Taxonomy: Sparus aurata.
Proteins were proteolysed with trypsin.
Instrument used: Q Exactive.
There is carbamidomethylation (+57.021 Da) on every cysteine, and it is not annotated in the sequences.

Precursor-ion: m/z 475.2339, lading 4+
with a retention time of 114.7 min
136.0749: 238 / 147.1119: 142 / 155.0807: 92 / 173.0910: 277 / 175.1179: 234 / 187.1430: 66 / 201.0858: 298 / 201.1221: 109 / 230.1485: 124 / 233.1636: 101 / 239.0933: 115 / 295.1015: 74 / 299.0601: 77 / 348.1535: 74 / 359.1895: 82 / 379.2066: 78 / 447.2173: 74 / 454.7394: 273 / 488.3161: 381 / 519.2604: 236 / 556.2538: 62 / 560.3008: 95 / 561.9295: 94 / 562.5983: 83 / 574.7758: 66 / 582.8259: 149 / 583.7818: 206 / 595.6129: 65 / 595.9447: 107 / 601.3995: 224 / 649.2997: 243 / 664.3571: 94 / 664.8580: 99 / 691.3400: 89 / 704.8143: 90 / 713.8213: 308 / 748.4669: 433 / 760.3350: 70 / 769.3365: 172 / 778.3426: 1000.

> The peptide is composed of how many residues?
15 residues long.

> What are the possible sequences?
ITKEEMEEMREIFGR
ID confidence: 0.99

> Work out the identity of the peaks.
  175.12 y1 +R
  379.21 y3 +FG
  454.74 y7^2
  519.26 y8^2 +E
  583.78 y9^2 +E
  649.30 y10^2 +M
  713.82 y11^2 +E
  778.34 y12^2 +E
  561.93 y13^3 +K
  595.61 y14^3 +T
  574.78 y9-H2O^2
  704.81 y11-H2O^2
  769.34 y12-H2O^2
  187.14 a2
  230.15 int. TK
  359.19 int. TKE
  595.94 y14^3 M+1
Likely also present: AEFLSLLR (2+, m/z 474.78): b2 201.09, b3 348.15, y4 488.32, y5 601.40, y6 748.47